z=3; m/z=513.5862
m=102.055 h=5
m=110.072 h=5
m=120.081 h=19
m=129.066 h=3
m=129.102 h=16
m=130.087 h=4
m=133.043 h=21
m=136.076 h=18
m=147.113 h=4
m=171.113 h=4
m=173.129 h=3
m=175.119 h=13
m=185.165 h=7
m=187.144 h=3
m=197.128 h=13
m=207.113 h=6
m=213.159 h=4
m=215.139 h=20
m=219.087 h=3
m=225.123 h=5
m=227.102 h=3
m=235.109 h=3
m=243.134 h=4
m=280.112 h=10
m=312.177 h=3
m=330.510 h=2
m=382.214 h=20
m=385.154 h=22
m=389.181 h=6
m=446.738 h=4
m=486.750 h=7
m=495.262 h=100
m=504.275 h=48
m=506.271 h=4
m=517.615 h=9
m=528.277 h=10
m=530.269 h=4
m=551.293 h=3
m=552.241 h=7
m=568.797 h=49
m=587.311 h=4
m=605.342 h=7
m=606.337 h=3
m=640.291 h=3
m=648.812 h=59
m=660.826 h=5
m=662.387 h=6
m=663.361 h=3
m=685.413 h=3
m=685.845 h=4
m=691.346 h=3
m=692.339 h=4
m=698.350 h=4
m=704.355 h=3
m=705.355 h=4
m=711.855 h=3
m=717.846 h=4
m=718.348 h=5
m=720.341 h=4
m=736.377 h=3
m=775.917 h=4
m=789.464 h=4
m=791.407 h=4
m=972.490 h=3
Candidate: ELC(cam)FPETRPSFR (confidence 99%)
Modified residues: carbamidomethylation on C3; Calculated mass: 1537.7347 Da; Matched intensity: 58%; Source protein: Proto-oncogene tyrosine-protein kinase receptor Ret (RET, P07949); Position in protein: 164-175; Protein's organism: Homo sapiens; Measured neutral mass: 1537.737 Da; Order not shown by the fragments: T7-R8, P9-F11
Interpreted peaks:
y1 +R 175.119
y4 +PSF 506.271
y6^2 +TR 382.214
y7^2 +E 446.738
y8^2 +P 495.262
y9^2 +F 568.797
y10^2 +C(cam) 648.812
y11^2 +L 705.355
b2 +EL 243.134
y8-NH3 972.490
y8-NH3^2 486.750
b2-H2O 225.123
b3-H2O 385.154
a1 102.055
a2 215.139
internal SF-CO 207.113
internal PE 227.102
internal SF 235.109
F immonium 120.081
C(cam) immonium 133.043

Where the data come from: The sample was sourced from Homo sapiens. Sample details: material: cultured breast cancer cells. Proteins were subjected to digestion with trypsin. Which fragmentation method? HCD.